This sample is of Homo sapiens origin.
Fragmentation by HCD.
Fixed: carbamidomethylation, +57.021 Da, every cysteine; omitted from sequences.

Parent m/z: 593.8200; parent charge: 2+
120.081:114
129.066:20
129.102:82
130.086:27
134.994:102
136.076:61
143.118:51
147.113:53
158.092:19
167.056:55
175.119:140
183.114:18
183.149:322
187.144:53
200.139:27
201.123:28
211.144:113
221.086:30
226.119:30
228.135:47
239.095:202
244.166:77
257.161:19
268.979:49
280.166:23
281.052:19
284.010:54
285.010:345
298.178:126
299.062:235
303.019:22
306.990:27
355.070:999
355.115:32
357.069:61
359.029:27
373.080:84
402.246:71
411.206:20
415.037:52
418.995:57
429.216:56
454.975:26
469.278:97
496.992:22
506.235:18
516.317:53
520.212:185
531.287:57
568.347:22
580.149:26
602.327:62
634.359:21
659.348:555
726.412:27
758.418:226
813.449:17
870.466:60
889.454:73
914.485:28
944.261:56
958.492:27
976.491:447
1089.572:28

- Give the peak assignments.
  175.119 -> y1, 402.246 -> y3, 531.287 -> y4, 602.327 -> y5, 659.348 -> y6, 758.418 -> y7, 889.454 -> y8, 976.491 -> y9, 1089.572 -> y10, 211.144 -> b2, 298.178 -> b3, 429.216 -> b4, 158.092 -> y1-NH3, 257.161 -> y2-NH3, 958.492 -> y9-H2O, 280.166 -> b3-H2O, 411.206 -> b4-H2O, 183.149 -> a2, 228.135 -> internal VGA

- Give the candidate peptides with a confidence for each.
  - PISMVGAEQVR (99%)

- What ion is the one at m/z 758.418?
  It is y7 at m/z 758.418: the last 7 residues (VGAEQVR), charge 1+.

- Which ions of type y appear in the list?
  y1, y3, y4, y5, y6, y7, y8, y9 and y10.

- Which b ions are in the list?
  b2, b3 and b4.

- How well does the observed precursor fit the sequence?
  Referenced to the computed m/z of 593.8161, the error is +6.6 ppm.